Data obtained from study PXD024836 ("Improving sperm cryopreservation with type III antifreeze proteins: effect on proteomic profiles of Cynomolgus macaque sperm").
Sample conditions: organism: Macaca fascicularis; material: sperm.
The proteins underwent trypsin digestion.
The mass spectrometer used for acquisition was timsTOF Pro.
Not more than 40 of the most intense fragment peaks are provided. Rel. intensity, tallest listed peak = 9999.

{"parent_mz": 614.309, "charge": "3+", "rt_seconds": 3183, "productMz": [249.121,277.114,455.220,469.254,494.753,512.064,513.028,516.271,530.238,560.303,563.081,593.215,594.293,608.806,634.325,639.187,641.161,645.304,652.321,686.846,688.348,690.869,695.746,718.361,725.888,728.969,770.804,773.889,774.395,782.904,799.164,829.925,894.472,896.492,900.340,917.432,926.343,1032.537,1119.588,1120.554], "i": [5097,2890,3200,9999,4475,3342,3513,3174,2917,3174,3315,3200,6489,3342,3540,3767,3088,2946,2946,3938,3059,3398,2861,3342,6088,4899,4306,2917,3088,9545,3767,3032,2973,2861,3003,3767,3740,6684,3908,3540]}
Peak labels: 1032.537 y9, 1119.588 y10 +S, 560.303 y10++, 725.888 y13++ +AFL, 782.904 y14++ +N, 277.114 b2 +FE, 773.889 y14-H2O++, 774.395 y14-NH3++, 249.121 a2
Peptide: FENAFLSHVISQHQAL (confidence 0.45)
Neutral mass: 1839.905 Da